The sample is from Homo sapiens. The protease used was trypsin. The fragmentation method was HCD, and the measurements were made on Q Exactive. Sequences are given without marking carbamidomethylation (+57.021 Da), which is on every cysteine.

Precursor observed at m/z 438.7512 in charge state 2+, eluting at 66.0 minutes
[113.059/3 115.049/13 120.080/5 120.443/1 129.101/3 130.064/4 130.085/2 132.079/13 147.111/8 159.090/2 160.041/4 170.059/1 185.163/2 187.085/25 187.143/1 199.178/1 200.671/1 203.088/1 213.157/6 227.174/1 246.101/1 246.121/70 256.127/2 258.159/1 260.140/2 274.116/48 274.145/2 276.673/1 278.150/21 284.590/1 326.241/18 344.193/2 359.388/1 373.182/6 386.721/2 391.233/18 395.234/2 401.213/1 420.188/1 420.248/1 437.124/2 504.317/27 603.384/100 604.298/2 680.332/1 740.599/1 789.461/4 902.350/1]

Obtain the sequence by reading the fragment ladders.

Neutral precursor mass: 875.488 Da, from m/z 438.7512 at charge 2+.

y series, read from the C-terminus, starting from water plus a proton (19.018):
y1 147.111: +128.093 = K
y2 278.150: +131.039 = M
y3 391.233: +113.083 = L/I
y4 504.317: +113.084 = L/I
y5 603.384: +99.067 = V
y6 789.461: +186.077 = W
Difference between MH+ and the last y ion: 87.03 = S

We read the b series from the N-terminus, starting from a proton (1.007):
b2 274.116: +273.109 = a gap that could be C(+57.02) + L/I, or S + W
b3 373.182: +99.066 = V

Spectrum assigned to SWVLLMK (calc. 875.494 Da). The ladders do not distinguish L from I.

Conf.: 99%
What each peak is: y5 603.38; a2 246.12; b2 274.12; y4 504.32; y2 278.15; y3 391.23; internal VLL 326.24; y1 147.11; internal VL 213.16; b3 373.18; y6 789.46; y1-H2O 129.10; W immonium 159.09; y1-NH3 130.09; y6-NH3^2+ 386.72; internal VL-CO 185.16; y2-H2O 260.14; y6^2+ 395.23; internal LL 227.17; internal LL-CO 199.18